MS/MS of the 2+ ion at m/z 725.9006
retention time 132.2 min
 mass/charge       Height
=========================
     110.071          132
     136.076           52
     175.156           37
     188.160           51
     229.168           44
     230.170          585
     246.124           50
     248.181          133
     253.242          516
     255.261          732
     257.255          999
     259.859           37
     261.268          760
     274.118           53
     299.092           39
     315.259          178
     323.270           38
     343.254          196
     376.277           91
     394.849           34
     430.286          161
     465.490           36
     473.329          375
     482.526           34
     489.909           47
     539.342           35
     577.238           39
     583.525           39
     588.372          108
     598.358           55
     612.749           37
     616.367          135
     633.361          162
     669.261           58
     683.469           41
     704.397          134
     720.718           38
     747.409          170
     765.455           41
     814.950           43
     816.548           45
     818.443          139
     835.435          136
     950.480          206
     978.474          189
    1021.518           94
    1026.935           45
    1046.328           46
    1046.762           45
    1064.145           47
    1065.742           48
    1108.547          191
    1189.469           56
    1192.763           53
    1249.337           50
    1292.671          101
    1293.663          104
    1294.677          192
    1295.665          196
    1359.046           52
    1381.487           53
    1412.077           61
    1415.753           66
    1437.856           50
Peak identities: y1 at 376.277, y2 at 473.329, y3 at 633.361, y4 at 704.397, y5 at 835.435, y6 at 1021.518, y7 at 1108.547, b1 at 343.254, b2 at 430.286, b3 at 616.367, b4 at 747.409, b5 at 818.443, b6 at 978.474, b3-H2O at 598.358, a1 at 315.259, a3 at 588.372, a6 at 950.480, intact tag at 230.170
Sequences that fit:
1. [TMT6plex]-ISWMAC[Carbamidomethyl]PK[TMT6plex] [99%]
Molecular formula: C60[13C]8H109N13[15N]2O15S2
Calculated mass: 1449.7878 Da
Precursor error: -0.8 ppm
Intensity explained: 38%
Cleavages seen: 7 of 7
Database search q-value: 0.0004

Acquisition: The origin of the sample is Mytilus galloprovincialis. Recorded for this sample: run type: fraction series; material: gills; mixed conditions: control, solvent control (acetone) and TDCPP 10 µg/L at 7 and 28 days; extract: high pH reversed-phase peptide fraction; fraction: fraction 8. Digest: trypsin. Instrument of acquisition: LTQ Orbitrap Elite.